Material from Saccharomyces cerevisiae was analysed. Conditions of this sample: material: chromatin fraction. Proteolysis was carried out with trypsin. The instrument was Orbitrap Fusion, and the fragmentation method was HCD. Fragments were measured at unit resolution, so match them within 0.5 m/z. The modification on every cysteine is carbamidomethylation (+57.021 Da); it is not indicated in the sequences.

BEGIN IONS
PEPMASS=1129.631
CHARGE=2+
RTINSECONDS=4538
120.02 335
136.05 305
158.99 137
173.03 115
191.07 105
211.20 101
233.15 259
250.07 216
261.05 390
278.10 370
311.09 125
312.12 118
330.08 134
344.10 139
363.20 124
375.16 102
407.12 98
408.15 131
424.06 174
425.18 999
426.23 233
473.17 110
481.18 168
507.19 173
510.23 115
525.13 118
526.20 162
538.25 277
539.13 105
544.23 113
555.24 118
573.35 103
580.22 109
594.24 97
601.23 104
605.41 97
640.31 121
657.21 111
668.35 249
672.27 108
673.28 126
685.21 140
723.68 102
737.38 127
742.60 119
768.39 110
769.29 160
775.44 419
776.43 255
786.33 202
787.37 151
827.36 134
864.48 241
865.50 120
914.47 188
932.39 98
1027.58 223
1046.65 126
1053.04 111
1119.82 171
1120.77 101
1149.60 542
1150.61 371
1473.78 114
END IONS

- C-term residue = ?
  Lysine, written K.

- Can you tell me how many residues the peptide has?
  Peptide length = 20 residues.

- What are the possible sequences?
  NYFLFTPLLPSTPVGTIELK[+8.0142] 99%

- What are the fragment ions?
  - 668.35: y6
- 864.48: y8
- 1149.60: y11
- 278.10: b2
- 425.18: b3
- 538.25: b4
- 685.21: b5
- 786.33: b6
- 261.05: b2-NH3
- 407.12: b3-H2O
- 408.15: b3-NH3
- 768.39: b6-H2O
- 769.29: b6-NH3
- 1473.78: b13-H2O
- 250.07: a2
- 657.21: a5
- 510.23: y4 or a4
- 120.02: immonium F
- 136.05: immonium Y
- 426.23: b3 M+1
- 539.13: b4 M+1
- 865.50: y8 M+1
- 1150.61: y11 M+1

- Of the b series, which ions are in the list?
  b2, b3, b4, b5 and b6.

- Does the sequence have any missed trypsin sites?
  None were missed.